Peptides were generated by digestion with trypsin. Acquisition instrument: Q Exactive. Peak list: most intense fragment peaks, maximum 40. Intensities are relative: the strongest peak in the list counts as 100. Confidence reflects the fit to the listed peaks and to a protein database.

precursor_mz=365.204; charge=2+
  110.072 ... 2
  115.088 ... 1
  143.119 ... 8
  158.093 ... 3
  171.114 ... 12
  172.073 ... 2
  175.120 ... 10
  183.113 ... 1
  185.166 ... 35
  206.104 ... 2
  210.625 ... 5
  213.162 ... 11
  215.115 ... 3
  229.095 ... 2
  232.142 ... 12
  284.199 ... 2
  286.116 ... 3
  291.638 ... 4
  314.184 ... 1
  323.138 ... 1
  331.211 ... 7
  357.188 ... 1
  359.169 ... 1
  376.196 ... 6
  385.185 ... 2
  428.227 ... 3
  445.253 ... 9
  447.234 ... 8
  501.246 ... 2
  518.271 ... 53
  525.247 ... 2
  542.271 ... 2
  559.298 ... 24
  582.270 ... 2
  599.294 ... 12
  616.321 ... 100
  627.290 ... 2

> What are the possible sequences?
IGNNVGR 0.99

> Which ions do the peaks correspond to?
143.119 a2, 158.093 y1-NH3, 171.114 b2, 172.073 int(GN), 175.120 y1, 215.115 y2-NH3, 229.095 int(NN), 232.142 y2, 286.116 int(GNN), 314.184 y3-NH3, 331.211 y3, 385.185 int(GNNV), 428.227 y4-NH3, 445.253 y4, 542.271 y5-NH3, 559.298 y5, 599.294 y6-NH3, 616.321 y6

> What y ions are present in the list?
y1, y2, y3, y4, y5 and y6.

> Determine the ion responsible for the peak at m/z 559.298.
The m/z 559.298 peak is y5, meaning the last 5 residues (NNVGR), charge 1+.

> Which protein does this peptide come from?
Pyrimidine-nucleoside phosphorylase (pdp, P39142), residues 224 to 230.